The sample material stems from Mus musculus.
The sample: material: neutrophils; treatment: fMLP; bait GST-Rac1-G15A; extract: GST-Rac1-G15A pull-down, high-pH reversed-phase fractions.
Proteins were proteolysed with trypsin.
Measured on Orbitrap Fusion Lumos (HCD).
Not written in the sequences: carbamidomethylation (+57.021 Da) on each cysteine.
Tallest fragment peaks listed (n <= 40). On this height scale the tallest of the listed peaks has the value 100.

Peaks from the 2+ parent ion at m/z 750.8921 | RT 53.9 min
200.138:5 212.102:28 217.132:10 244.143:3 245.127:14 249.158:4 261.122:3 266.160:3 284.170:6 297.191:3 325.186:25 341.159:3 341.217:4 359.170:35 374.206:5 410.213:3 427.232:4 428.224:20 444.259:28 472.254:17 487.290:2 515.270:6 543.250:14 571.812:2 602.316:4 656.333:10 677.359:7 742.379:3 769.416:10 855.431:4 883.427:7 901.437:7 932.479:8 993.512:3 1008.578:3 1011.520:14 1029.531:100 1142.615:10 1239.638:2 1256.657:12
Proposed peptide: FPNLPYLIDGSHK
Confidence: 99%
Mods: none; Formula: C71H105N17O19; Calculated mass: 1499.7773 Da; Cleavages seen: 10 of 12; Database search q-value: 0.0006; Observed mass: 1499.770 Da; Residues whose order the peaks leave open: G10-S11, H12-K13
Explained peaks: 212.10 (int PN), 217.13 (a2), 245.13 (b2), 261.12 (int PY), 266.16 (y2-H2O), 284.17 (y2), 325.19 (int PNL), 341.16 (b3-H2O), 359.17 (b3), 374.21 (int LPY), 410.21 (y4-H2O), 428.22 (y4), 444.26 (a4), 472.25 (b4), 487.29 (int LPYL), 515.27 (y9²⁺), 543.25 (y5), 571.81 (y10²⁺), 602.32 (int PYLID), 656.33 (y6), 677.36 (y12²⁺), 742.38 (prec-NH3²⁺), 769.42 (y7), 932.48 (y8), 1011.52 (y9-H2O), 1029.53 (y9), 1142.62 (y10), 1239.64 (y11-NH3), 1256.66 (y11)